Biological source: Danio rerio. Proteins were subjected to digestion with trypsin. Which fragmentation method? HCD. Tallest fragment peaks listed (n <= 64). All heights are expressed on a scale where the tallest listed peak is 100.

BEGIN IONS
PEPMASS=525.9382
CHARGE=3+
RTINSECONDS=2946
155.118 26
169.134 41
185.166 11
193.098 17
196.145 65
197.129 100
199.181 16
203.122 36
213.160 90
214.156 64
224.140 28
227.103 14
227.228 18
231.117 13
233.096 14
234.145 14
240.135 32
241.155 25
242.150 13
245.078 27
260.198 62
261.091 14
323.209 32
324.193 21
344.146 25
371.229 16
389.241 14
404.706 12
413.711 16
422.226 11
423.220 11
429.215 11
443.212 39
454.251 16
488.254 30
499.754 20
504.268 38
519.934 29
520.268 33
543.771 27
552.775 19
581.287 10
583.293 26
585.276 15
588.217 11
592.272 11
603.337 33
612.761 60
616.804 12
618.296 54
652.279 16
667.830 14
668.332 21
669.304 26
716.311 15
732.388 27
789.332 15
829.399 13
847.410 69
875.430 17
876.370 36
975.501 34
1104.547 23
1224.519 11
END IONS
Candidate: QIVMEKDEVDEIK
Confidence: 99%
Competing matches: none close
Modifications: none; Theoretical neutral mass: 1574.7862 Da; Error: +4.2 ppm; Cleavages seen: 9 of 12; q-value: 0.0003; Species: Danio rerio; Precursor neutral mass: 1574.793 Da; Residues whose order the peaks leave open: Q1-I2, D7-E8, I12-K13
Annotation: 260.198 is y2, 389.241 is y3, 504.268 is y4, 603.337 is y5, 847.410 is y7, 975.501 is y8, 488.254 is y8^2, 1104.547 is y9, 552.775 is y9^2, 618.296 is y10^2, 667.830 is y11^2, 242.150 is b2, 371.229 is y3-18, 829.399 is y7-18, 543.771 is y9-18^2, 224.140 is b2-18, 323.209 is b3-18, 324.193 is b3-17, 454.251 is b4-18, 583.293 is b5-18, 413.711 is b7-18^2, 585.276 is b10-18^2, 214.156 is a2, 519.934 is precursor-18^3, 185.166 is int. IV-28, 203.122 is int. VM-28, 213.160 is int. IV, 231.117 is int. VM, 233.096 is int. ME-28, 245.078 is int. DE, 261.091 is int. ME, 344.146 is int. DEV, 520.268 is precursor-18^3+i, 668.332 is y11^2+i